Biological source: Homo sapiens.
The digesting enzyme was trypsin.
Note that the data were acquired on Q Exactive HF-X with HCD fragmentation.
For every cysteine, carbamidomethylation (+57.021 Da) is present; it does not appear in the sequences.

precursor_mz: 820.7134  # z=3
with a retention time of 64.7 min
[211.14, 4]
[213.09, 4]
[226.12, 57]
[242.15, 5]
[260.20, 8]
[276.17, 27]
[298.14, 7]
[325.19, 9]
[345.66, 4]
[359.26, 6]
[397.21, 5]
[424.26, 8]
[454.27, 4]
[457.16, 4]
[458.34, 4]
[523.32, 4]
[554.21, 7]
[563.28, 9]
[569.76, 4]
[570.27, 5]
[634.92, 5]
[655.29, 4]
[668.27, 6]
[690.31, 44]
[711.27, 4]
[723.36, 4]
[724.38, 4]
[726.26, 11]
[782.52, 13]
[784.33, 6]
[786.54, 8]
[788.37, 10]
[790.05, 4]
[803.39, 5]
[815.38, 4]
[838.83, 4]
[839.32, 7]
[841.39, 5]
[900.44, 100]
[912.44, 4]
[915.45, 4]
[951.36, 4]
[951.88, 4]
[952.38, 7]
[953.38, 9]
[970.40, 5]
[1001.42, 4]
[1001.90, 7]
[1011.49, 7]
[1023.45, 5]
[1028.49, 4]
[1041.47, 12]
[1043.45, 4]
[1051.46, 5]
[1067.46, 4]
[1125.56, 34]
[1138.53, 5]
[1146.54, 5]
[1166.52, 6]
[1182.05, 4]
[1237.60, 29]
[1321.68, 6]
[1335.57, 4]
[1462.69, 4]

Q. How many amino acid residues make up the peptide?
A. The peptide has 21 residues.

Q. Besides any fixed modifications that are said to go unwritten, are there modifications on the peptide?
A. Yes, specifically phosphorylation on S2.

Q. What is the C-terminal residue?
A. Arginine (R)

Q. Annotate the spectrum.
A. int PL = 211.14; int PQ = 226.12; y2 = 276.17; b3-H3PO4 = 298.14; int VPQ = 325.19; y6 2+ = 345.66; b4-H3PO4 = 397.21; int KEPV = 454.27; y10 2+ = 563.28; b10-H3PO4 2+ = 569.76; b10-H3PO4 2+ isotope = 570.27; b6-H3PO4 = 655.29; y6 = 690.31; b7-H3PO4 = 784.33; y7 = 803.39; y8 = 900.44; b8-H3PO4 = 912.44; b9-H3PO4 = 1041.47; y10 = 1125.56; b10-H3PO4 = 1138.53; b11-H3PO4 = 1237.60; y12 = 1321.68; b11 = 1335.57

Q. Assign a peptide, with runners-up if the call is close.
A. VS[+79.9663]EVEEEKEPVPQPLPSDDTR
Match confidence: 99%

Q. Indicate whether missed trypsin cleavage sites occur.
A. The count is 1, after K8.

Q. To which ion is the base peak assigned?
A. The ion y8 gives the peak at m/z 900.44; it corresponds to the last 8 residues (PLPSDDTR), charge 1+.

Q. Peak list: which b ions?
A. b11.

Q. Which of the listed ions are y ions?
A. y2, y6, y7, y8, y10 and y12.